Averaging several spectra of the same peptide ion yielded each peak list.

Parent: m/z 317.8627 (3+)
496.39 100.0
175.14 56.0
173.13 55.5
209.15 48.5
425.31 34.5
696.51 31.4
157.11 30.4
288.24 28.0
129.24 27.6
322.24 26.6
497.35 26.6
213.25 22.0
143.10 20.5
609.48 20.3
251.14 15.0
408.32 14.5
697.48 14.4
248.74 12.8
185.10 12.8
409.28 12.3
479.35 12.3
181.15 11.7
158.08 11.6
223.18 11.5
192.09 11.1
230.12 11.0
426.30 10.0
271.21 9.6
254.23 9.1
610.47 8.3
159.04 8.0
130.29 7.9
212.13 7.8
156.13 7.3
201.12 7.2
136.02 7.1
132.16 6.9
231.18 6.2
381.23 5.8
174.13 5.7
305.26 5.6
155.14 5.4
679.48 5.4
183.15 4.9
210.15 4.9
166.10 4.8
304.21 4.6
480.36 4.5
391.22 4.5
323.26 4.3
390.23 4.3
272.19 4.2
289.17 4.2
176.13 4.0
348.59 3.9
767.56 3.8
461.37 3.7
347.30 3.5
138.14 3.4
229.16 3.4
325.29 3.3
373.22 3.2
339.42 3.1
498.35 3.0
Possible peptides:
* LAASIAHLR, probability 0.99
Modified residues: none | Calculated monoisotopic mass: 950.5661 Da | Bond coverage: 7 of 8
Peak annotations: [(157.11, "y1-H2O or a2"), (175.14, "y1"), (185.10, "b2"), (213.25, "y3²⁺"), (248.74, "y4²⁺"), (271.21, "y2-NH3"), (288.24, "y2"), (305.26, "y5²⁺"), (408.32, "y3-NH3"), (425.31, "y3"), (426.30, "y3 iso1"), (479.35, "y4-NH3"), (480.36, "y4-NH3 iso1"), (496.39, "y4"), (497.35, "y4 iso1"), (609.48, "y5"), (610.47, "y5 iso1"), (679.48, "y6-NH3"), (696.51, "y6"), (697.48, "y6 iso1"), (767.56, "y7")]

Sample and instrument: Species sampled: Zea mays. Dissociation method: HCD. Fragment tolerance: 0.5 m/z.